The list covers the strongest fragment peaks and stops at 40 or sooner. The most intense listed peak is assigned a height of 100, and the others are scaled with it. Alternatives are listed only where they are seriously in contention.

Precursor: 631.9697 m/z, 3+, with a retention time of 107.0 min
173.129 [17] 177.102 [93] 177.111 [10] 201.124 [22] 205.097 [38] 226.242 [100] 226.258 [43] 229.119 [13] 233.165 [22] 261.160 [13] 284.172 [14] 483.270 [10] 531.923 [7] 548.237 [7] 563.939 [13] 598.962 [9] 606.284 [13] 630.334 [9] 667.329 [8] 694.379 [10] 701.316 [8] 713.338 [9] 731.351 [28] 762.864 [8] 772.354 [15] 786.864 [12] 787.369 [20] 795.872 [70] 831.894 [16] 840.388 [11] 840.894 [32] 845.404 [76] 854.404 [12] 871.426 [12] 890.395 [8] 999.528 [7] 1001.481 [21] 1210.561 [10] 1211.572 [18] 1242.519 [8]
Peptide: GFVEEDFAKVAEYFDK (0.90)
Mods: none | Error: +2.1 ppm | Bonds covered: 7 of 15 | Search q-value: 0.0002 | Residues whose order the peaks leave open: G1-F2, E5-A8, E12-K16
Annotation: 177.102 -> a2 | 201.124 -> int(VE-28) | 205.097 -> b2 | 229.119 -> int(VE) | 563.939 -> y14(3+) | 701.316 -> y5 | 731.351 -> y12(2+) | 772.354 -> y6 | 786.864 -> y13-18(2+) | 787.369 -> y13-18(2+) M+1 | 795.872 -> y13(2+) | 845.404 -> y14(2+) | 854.404 -> y7-17 | 871.426 -> y7 | 999.528 -> y8

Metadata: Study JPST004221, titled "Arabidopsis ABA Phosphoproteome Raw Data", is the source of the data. In terms of species, the sample is from Arabidopsis thaliana. Experimental condition: strain: Col-0; genotype: wild type; material: shoot; treatment: abscisic acid (ABA); dose: 50 µM; time: 90 min; extract: phosphopeptide enrichment (HAMMOC). Protease used: trypsin. Instrument and fragmentation method: Q Exactive, HCD.